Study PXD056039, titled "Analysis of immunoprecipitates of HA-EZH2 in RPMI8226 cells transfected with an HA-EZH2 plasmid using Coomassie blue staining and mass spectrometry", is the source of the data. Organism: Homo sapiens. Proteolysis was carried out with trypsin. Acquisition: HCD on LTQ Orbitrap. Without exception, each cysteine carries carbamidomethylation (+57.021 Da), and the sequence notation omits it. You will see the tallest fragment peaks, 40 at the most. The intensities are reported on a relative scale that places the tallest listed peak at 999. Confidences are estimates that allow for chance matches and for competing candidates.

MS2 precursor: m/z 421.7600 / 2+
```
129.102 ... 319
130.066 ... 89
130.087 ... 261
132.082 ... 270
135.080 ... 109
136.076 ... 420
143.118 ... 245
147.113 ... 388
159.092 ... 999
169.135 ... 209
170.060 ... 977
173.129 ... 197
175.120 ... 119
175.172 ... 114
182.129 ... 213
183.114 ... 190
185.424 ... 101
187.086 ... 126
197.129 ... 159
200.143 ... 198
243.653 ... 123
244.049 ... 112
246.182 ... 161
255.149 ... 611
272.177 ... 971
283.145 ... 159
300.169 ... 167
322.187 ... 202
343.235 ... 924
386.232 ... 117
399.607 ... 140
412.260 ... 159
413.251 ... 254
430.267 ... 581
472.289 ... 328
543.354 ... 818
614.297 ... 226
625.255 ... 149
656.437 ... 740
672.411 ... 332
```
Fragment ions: y1 +K 147.113 | y2 +V 246.182 | y3 +P 343.235 | y4 +S 430.267 | y5 +I 543.354 | y5^2 272.177 | y6 +L 656.437 | b2 +WL 300.169 | b3 +I 413.251 | y1-H2O 129.102 | y1-NH3 130.087 | y4-H2O 412.260 | int(PV-CO) 169.135 | int(PV) 197.129 | imm W 159.092
Call: WLISPVK
Confidence: 0.99
PTMs: none | Matched intensity: 55% | Cleavages seen: 6 of 6 | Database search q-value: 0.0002 | Protein match: Holliday junction recognition protein (HJURP, Q8NCD3) | Protein's organism: Homo sapiens | Observed mass: 841.505 Da | Order not fixed by the main ion series: none